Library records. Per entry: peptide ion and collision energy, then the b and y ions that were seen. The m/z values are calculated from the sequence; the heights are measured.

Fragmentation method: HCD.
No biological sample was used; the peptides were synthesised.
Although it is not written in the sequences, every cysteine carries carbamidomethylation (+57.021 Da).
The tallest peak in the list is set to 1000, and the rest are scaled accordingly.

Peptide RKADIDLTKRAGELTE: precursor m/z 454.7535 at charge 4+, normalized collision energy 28
148.060   1000 (y1)
236.137   90 (b4++)
249.108   300 (y2)
292.679   50 (b5++)
350.193   210 (b6++)
399.907   20 (b10+++)
406.735   230 (b7++)
442.593   20 (b12+++)
457.259   30 (b8++)
471.267   140 (b4)
485.607   470 (b13+++)
521.306   20 (b9++)
523.302   680 (b14+++)
556.985   290 (b15+++)
584.352   30 (b5)
599.357   60 (b10++)
663.386   10 (b12++)
699.378   120 (b6)
727.907   220 (b13++)
784.449   110 (b14++)
812.462   20 (b7)

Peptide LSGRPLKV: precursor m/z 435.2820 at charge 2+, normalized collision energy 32
118.086   90 (y1)
201.123   90 (b2)
246.181   90 (y2)
335.224   10 (y6++)
376.742   30 (b7++)
378.740   70 (y7++)
414.246   90 (b4)
456.318   30 (y4)
511.299   70 (b5)
612.419   10 (y5)
624.383   230 (b6)
669.441   320 (y6)
752.478   190 (b7)
756.473   1000 (y7)

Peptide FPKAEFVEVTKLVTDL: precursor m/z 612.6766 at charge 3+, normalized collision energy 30
132.102   900 (y1)
245.128   130 (b2)
247.129   760 (y2)
287.155   10 (b5++)
348.177   240 (y3)
360.689   180 (b6++)
373.223   130 (b3)
395.239   20 (y7++)
410.224   120 (b7++)
444.261   120 (b4)
444.774   30 (y8++)
447.245   60 (y4)
474.745   190 (b8++)
524.279   50 (b9++)
560.329   60 (y5)
573.303   310 (b5)
574.803   50 (b10++)
638.850   80 (b11++)
688.424   210 (y6)
695.392   250 (b12++)
696.885   20 (y12++)
720.372   1000 (b6)
732.403   20 (y13++)
744.927   200 (b13++)
789.472   580 (y7)
795.451   80 (b14++)
819.440   520 (b7)
844.977   50 (y15++)
852.964   270 (b15++)
888.540   280 (y8)
948.483   440 (b8)
1017.583   190 (y9)
1047.551   130 (b9)
1148.599   90 (b10)
1276.694   20 (b11)

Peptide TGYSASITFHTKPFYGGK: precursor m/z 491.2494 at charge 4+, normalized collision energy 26
131.081   380 (y3++)
147.113   20 (y1)
159.076   450 (b2)
261.156   50 (y3)
322.140   70 (b3)
334.674   40 (y6++)
345.519   30 (y9+++)
394.542   20 (y10+++)
409.172   40 (b4)
424.219   40 (y4)
428.224   30 (y11+++)
449.245   30 (y8++)
465.919   30 (y12+++)
494.930   110 (y13+++)
517.775   160 (y9++)
518.609   120 (y14+++)
547.619   120 (y15+++)
567.241   10 (b6)
591.309   150 (y10++)
601.974   100 (y16+++)
641.833   490 (y11++)
668.340   160 (y6)
698.375   240 (y12++)
741.891   1000 (y13++)
777.409   560 (y14++)
796.435   30 (y7)
820.925   740 (y15++)
897.483   70 (y8)
1034.542   60 (y9)
1181.610   20 (y10)

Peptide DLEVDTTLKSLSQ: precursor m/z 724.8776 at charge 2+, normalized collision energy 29
147.076   1000 (y1)
229.118   580 (b2)
234.108   530 (y2)
358.161   590 (b3)
457.229   210 (b4)
562.320   170 (y5)
675.404   170 (y6)
776.451   130 (y7)
877.499   140 (y8)
992.526   370 (y9)
1091.594   200 (y10)
1102.563   60 (b10)
1215.647   80 (b11)

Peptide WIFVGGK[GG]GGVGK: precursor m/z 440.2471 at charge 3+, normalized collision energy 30
147.113   110 (y1)
204.134   330 (y2)
300.171   290 (b2)
303.203   60 (y3)
330.195   220 (y6++)
358.706   220 (y7++)
360.224   130 (y4)
387.217   180 (y8++)
417.246   690 (y5)
436.751   220 (y9++)
447.239   80 (b3)
510.285   170 (y10++)
546.307   20 (b4)
558.303   10 (b10++)
566.827   50 (y11++)
603.329   40 (b5)
659.383   210 (y6)
660.350   100 (b6)
716.405   280 (y7)
773.426   1000 (y8)
872.495   220 (y9)
1019.563   40 (y10)

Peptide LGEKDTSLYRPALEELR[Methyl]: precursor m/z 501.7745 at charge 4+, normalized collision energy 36
171.113   90 (b2)
189.135   340 (y1)
300.155   50 (b3)
302.219   670 (y2)
421.243   20 (y7++)
431.261   310 (y3)
499.293   90 (y8++)
525.279   20 (b14+++)
543.277   80 (b5)
560.304   300 (y4)
568.981   150 (y14+++)
580.825   740 (y9++)
582.306   100 (b10++)
605.988   40 (b16+++)
631.002   120 (y16+++)
637.367   510 (y10++)
644.325   60 (b6)
666.351   160 (b12++)
673.388   70 (y5)
680.883   430 (y11++)
722.893   110 (b13++)
731.407   610 (y12++)
744.425   20 (y6)
788.920   1000 (y13++)
841.478   420 (y7)
852.968   190 (y14++)